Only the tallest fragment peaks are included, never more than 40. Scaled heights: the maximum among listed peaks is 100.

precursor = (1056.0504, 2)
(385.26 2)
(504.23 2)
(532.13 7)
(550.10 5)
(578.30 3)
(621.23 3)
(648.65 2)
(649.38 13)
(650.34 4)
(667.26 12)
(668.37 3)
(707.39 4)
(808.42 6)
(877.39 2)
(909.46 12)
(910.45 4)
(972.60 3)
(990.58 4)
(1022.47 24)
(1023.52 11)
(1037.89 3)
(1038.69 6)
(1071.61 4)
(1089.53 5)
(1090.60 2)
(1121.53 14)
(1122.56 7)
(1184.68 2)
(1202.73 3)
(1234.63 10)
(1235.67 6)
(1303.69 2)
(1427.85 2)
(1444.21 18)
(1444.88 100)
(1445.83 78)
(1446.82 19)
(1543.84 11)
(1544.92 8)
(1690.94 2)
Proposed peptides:
1) EFGSFVPILVLTTESEQSK (confidence 0.99)
Chemical formula: C96H151N21O32; Matched intensity: 86%; Backbone bonds with an ion: 10 of 18; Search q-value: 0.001; From protein: Uncharacterized protein BB0570 (BB0570, Q0MYS3); Neutral mass: 2110.086 Da; Residues whose order the peaks leave open: E1-S4, P7-I8, S15-K19
Fragment matches:
y5 578.30
y6 +E 707.39
y7 +T 808.42
y8 +T 909.46
y9 +L 1022.47
y10 +V 1121.53
y11 +L 1234.63
y13 +PI 1444.88
y14 +V 1543.84
y15 +F 1690.94
b6 667.26
b8 +PI 877.39
b9 +L 990.58
b10 +V 1089.53
b11 +L 1202.73
b12 +T 1303.69
y13-NH3 1427.85
b5-H2O 550.10
b6-H2O 649.38
b9-H2O 972.60
b10-H2O 1071.61
b11-H2O 1184.68
b6-H2O iso1 650.34
b6 iso1 668.37
y8 iso1 910.45
y9 iso1 1023.52
b10 iso1 1090.60
y10 iso1 1122.56
y11 iso1 1235.67
y13 iso1 1445.83
y14 iso1 1544.92

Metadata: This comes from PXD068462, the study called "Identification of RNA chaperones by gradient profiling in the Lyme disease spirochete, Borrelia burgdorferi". Source species: Borreliella burgdorferi. Sample details: run type: fraction series; strain: B31-5A4; material: cell lysate; medium: BSK-II medium; extract: glycerol gradient 10-40% fraction; fraction: fraction 1. Peptides were produced with trypsin as the protease. Peptides were fragmented with CID and the spectra were recorded on LTQ Orbitrap Velos. Low-resolution MS/MS; allow 0.5 m/z on fragment masses.